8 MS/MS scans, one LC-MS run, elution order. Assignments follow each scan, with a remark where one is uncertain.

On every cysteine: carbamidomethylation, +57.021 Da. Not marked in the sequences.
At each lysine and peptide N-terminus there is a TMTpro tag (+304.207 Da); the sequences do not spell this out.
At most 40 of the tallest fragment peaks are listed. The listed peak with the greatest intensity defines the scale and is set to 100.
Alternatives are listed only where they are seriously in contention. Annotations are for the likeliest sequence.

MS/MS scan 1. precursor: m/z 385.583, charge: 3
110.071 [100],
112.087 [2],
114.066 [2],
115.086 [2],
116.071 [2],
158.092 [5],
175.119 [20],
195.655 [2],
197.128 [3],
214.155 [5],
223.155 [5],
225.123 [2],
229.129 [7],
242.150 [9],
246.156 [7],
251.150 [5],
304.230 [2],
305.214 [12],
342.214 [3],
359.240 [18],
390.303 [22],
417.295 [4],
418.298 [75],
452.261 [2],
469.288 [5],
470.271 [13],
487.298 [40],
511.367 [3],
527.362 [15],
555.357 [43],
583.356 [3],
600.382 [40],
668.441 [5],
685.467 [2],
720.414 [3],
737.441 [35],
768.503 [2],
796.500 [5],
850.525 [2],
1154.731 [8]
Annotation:
immonium H	110.071
immonium R-NH3	112.087
y1-NH3	158.092
y1	175.119
internal QL-CO	214.155
y2-NH3	229.129
internal QL	242.150
y2	246.156
whole tag	305.214
b3(2+)	342.214
y3	359.240
a1	390.303
b1	418.298
a2	527.362
b2	555.357
y5-NH3	583.356
y5	600.382
y6-NH3	720.414
y6	737.441
a4	768.503
b4	796.500
precursor	1154.731
Possible identities: {"IHQLLAR": "probable, 90%"}
Protein: Condensin complex subunit 1 (Ncapd2, A6ILS7) | Taxon: Rattus norvegicus | Measured neutral mass: 1153.727 Da | Residues whose order the peaks leave open: none

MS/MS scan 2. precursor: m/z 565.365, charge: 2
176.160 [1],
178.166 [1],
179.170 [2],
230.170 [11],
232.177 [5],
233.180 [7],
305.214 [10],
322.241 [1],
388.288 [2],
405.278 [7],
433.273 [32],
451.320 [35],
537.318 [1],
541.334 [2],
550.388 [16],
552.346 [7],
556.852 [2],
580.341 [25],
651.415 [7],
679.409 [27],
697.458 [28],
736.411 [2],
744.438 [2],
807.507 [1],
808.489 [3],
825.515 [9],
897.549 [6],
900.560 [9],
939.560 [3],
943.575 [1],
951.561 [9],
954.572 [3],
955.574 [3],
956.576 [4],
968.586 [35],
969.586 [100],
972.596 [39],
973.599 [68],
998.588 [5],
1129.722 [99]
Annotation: -
Possible identities: none found
Measured neutral mass: 1128.715 Da

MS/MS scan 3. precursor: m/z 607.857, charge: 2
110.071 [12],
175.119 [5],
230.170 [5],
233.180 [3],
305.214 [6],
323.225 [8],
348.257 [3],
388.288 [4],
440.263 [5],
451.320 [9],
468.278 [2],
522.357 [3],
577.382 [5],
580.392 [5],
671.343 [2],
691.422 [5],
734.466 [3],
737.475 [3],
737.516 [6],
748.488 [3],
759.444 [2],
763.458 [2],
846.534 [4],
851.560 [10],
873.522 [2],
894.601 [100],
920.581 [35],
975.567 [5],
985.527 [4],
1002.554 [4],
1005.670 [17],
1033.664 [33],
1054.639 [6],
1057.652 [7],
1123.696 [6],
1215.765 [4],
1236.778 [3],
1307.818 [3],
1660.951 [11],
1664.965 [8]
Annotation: -
Possible identities: no confident match
Measured neutral mass: 1213.699 Da

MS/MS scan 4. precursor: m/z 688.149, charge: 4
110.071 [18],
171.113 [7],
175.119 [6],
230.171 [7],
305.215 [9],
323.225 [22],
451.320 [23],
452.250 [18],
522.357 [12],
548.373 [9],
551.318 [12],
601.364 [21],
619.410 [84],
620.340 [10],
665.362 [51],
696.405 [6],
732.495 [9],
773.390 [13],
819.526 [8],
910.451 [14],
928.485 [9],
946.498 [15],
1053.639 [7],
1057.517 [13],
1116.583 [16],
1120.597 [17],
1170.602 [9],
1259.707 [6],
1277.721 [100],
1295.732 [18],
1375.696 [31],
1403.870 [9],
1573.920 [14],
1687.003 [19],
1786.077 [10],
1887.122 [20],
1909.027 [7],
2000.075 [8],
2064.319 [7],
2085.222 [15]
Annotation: -
Possible identities: no peptide assigned
Measured neutral mass: 2748.567 Da

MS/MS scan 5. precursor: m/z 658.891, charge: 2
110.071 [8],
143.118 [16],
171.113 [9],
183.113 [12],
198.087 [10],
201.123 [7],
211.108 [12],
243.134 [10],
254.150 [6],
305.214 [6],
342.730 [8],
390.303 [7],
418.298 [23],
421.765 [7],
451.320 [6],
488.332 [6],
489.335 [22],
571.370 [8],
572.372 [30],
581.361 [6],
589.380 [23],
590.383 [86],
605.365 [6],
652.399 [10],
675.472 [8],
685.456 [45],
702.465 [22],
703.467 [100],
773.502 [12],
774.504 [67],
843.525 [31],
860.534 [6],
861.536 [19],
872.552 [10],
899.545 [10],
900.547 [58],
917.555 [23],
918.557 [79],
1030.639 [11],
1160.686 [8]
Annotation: -
Possible identities: not identified
Measured neutral mass: 1315.767 Da

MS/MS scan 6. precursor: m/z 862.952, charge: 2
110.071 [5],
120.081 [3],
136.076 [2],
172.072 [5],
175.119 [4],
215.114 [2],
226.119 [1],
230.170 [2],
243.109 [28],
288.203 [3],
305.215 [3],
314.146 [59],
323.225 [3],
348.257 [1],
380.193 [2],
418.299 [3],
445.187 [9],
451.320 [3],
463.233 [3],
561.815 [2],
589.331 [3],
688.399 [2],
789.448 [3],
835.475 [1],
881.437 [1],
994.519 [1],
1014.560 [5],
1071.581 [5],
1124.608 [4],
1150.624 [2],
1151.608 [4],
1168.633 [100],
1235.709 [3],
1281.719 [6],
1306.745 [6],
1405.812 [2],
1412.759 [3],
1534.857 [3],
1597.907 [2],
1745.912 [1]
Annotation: -
Possible identities: no confident match
Measured neutral mass: 1723.889 Da

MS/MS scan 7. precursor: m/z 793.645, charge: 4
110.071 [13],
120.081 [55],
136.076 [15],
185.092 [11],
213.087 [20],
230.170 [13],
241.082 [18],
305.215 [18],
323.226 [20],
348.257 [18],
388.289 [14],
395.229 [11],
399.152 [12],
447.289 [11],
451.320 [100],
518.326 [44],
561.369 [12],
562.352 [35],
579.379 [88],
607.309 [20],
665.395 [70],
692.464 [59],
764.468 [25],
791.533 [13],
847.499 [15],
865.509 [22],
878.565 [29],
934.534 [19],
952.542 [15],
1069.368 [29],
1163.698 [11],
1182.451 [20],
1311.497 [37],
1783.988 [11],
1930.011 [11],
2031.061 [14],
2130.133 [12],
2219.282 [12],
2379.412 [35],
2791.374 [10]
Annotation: -
Possible identities: no peptide assigned
Measured neutral mass: 3170.551 Da

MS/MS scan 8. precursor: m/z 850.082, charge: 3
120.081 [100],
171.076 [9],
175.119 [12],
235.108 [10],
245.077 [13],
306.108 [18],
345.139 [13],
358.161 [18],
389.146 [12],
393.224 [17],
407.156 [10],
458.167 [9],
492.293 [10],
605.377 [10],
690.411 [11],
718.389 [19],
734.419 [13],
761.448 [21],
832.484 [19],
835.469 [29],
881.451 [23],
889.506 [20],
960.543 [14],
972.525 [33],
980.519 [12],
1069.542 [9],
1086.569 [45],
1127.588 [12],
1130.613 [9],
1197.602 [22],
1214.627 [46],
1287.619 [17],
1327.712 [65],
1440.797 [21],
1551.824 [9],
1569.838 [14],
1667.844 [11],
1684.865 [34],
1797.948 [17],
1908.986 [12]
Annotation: -
Possible identities: unassigned
Measured neutral mass: 2547.224 Da

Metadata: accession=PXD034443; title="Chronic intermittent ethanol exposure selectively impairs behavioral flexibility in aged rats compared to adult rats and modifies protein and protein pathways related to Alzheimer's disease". Organism(s): Rattus norvegicus. Proteolysis was carried out with trypsin. What were the spectra measured on? Q Exactive HF.